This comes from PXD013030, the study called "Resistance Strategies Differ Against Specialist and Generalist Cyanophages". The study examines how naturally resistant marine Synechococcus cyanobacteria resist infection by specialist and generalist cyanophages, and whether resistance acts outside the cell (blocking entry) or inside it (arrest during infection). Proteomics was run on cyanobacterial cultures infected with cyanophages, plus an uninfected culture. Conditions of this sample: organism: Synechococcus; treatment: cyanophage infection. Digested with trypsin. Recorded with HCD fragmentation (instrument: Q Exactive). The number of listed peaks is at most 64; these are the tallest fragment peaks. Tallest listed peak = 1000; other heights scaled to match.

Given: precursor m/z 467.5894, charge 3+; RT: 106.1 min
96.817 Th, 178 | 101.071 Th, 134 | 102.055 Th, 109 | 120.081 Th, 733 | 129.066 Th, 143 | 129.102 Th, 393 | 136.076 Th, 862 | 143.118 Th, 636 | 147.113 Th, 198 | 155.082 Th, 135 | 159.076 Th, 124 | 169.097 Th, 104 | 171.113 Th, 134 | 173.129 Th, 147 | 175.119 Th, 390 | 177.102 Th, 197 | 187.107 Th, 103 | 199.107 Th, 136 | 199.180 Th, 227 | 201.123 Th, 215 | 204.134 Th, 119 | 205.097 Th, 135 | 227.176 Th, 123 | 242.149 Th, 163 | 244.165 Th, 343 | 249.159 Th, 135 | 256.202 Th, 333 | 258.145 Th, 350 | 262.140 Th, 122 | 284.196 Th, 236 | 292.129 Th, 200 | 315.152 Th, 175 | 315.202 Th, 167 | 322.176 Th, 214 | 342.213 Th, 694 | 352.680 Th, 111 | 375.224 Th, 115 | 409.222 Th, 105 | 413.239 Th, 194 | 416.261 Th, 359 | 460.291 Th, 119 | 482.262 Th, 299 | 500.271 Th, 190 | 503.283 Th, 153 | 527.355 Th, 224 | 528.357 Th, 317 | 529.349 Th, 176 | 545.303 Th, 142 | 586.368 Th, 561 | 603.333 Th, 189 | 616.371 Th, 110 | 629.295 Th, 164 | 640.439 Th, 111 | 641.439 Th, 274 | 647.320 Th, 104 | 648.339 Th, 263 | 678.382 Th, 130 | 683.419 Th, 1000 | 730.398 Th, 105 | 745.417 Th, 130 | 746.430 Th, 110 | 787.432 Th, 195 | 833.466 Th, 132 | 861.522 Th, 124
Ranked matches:
  [+57.0215]-LIESM[+15.9949]APGIIQR (0.90)
Error: -2.1 ppm
Matched intensity: 37%
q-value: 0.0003
Stretches of unproven order: M5-A6, I10-Q11
Identified fragments:
mz,ion
101.07,Q immonium
102.06,E immonium
143.12,a1
171.11,b1
175.12,y1
256.20,a2
284.20,b2
342.21,y6 2+
413.24,b3
416.26,y3
482.26,b4-H2O
500.27,b4
529.35,y4
586.37,y5
629.30,b5-H2O
683.42,y6